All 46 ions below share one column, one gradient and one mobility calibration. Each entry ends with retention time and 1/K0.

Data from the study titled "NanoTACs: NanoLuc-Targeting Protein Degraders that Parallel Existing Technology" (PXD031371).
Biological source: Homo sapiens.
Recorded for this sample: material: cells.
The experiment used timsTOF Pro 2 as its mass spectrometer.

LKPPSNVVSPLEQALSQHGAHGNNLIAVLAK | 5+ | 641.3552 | 96.3 min | 0.928
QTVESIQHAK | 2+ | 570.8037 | 12.7 min | 0.881
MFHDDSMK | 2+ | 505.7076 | 17.5 min | 0.831
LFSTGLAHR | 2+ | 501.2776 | 43.4 min | 0.860
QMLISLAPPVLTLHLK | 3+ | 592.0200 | 104.1 min | 0.915
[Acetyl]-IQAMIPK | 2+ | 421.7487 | 44.5 min | 0.774
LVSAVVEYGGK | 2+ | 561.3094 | 54.8 min | 0.858
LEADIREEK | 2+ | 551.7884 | 45.5 min | 0.879
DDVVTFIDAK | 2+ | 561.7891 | 77.1 min | 0.868
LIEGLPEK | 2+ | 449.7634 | 52.6 min | 0.777
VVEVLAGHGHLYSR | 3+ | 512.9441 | 49.7 min | 0.840
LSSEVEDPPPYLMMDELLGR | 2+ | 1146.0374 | 110.2 min | 1.229
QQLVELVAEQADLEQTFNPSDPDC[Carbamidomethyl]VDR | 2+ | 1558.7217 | 104.7 min | 1.449
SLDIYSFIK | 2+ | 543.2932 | 96.1 min | 0.860
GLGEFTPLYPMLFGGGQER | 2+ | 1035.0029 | 109.8 min | 1.160
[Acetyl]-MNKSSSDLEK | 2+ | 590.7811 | 45.5 min | 0.884
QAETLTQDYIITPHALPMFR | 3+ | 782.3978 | 98.4 min | 0.963
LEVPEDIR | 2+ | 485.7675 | 59.4 min | 0.830
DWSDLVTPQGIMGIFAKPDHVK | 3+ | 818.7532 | 109.6 min | 0.942
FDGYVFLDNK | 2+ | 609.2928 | 82.2 min | 0.890
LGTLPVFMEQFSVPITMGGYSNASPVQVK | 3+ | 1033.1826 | 112.7 min | 1.198
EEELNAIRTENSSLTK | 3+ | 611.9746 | 54.8 min | 0.885
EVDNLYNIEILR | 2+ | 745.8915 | 93.7 min | 1.001
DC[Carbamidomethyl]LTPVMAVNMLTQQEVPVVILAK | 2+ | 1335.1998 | 114.6 min | 1.375
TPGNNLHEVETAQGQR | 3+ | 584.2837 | 38.6 min | 0.805
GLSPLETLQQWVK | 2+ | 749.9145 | 106.0 min | 1.029
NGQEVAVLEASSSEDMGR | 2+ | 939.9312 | 68.2 min | 1.069
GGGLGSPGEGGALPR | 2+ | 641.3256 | 50.5 min | 0.906
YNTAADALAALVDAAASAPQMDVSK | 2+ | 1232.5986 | 113.6 min | 1.315
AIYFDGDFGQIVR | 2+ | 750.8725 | 94.7 min | 1.000
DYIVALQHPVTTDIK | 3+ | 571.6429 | 77.7 min | 0.883
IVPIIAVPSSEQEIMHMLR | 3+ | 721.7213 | 105.6 min | 0.968
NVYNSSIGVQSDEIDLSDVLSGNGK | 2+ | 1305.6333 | 99.0 min | 1.293
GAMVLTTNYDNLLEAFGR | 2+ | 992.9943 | 107.6 min | 1.164
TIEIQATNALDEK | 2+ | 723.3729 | 65.4 min | 0.980
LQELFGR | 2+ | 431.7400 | 56.1 min | 0.773
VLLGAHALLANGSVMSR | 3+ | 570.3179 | 78.1 min | 0.820
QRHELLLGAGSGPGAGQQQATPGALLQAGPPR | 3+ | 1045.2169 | 79.2 min | 1.046
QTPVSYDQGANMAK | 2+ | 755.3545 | 47.4 min | 0.990
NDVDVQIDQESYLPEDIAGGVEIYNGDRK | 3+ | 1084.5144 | 98.0 min | 1.203
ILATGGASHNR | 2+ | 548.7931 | 11.5 min | 0.895
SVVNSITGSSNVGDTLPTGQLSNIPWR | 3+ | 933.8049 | 100.4 min | 0.980
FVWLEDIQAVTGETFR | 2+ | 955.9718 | 110.6 min | 1.123
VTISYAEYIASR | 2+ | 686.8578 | 78.3 min | 0.974
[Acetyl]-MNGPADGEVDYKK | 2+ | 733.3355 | 51.3 min | 0.975
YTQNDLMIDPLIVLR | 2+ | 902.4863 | 109.0 min | 1.111